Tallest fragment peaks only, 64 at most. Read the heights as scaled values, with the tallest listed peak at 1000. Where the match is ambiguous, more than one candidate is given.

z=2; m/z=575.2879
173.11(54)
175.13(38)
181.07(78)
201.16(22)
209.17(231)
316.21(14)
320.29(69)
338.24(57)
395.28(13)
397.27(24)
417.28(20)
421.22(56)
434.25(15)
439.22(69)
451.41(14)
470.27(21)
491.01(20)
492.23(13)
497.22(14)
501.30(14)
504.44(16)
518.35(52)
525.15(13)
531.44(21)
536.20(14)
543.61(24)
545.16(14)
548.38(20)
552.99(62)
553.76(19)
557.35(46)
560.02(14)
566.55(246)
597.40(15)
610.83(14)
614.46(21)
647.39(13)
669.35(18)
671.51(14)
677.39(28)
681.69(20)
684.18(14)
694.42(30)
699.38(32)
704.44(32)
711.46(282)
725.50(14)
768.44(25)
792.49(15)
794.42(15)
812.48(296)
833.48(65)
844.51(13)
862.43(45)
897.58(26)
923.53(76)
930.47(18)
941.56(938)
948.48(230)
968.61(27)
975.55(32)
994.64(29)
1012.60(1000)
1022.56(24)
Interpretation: HAETPYYLR
Probability: 99%
Mods: none; Molecular formula: C53H76N14O15; Precursor mass error: -0.2 ppm; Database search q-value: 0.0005; Precursor neutral mass: 1148.561 Da; Residues the ladder does not order: none
What each peak is: 175.13 = y1, 614.46 = y4, 711.46 = y5, 812.48 = y6, 941.56 = y7, 1012.60 = y8, 209.17 = b2, 338.24 = b3, 439.22 = b4, 699.38 = b6, 862.43 = b7, 975.55 = b8, 694.42 = y5-NH3, 923.53 = y7-H2O, 994.64 = y8-H2O, 320.29 = b3-H2O, 421.22 = b4-H2O, 518.35 = b5-H2O, 566.55 = prec-H2O^2

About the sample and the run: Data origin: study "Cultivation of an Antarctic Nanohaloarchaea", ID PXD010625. Sample details: run type: fraction series; organism: Candidatus Nanohaloarchaeum antarcticus with Halorubrum lacusprofundi (enrichment co-culture); material: cells (whole cell protein extract); extract: SDS-PAGE gel slice, in-gel trypsin digest; fraction: gel slice 175-315 kDa. Protease for the digest: trypsin. Tandem mass spectra were obtained on Orbitrap Fusion Lumos. MS2 resolution: low (0.5 m/z tolerance).